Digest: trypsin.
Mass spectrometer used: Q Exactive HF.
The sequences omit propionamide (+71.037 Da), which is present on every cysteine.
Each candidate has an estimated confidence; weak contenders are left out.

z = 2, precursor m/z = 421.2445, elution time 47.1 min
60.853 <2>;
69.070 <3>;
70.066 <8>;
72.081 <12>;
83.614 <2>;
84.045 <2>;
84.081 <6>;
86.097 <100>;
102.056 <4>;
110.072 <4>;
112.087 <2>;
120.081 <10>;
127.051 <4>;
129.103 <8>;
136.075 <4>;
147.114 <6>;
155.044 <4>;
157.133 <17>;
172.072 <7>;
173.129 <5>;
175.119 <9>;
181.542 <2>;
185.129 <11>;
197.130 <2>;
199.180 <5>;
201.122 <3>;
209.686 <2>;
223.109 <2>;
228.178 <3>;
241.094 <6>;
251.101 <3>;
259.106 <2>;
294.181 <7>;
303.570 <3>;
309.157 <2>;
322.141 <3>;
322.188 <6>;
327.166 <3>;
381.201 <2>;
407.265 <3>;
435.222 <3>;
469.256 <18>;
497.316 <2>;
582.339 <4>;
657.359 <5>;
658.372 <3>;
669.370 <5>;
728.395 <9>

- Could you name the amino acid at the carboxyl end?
  That is lysine (K).

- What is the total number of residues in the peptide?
  It has 7 residues.

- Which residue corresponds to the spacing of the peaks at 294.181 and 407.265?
  Spacing 113.084 -> leucine or isoleucine (L/I), residue mass 113.084.

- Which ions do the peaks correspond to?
  84.081 immonium K-NH3; 86.097 immonium L/I; 120.081 immonium F; 129.103 y1-H2O; 136.075 immonium Y; 147.114 y1; 157.133 a2; 173.129 internal SL-CO; 185.129 b2; 201.122 internal SL; 223.109 internal YS-CO; 251.101 internal YS; 294.181 y2; 407.265 y3; 435.222 b4; 657.359 y5

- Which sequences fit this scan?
  AIYSLFK
Posterior probability: 0.85
Could also be: something unlisted (0.15)
Further peaks fit a co-eluting peptide: GNSLFFR (2+), giving 172.072 b2; 175.119 y1; 259.106 b3; 322.188 y2; 469.256 y3; 582.339 y4; 669.370 y5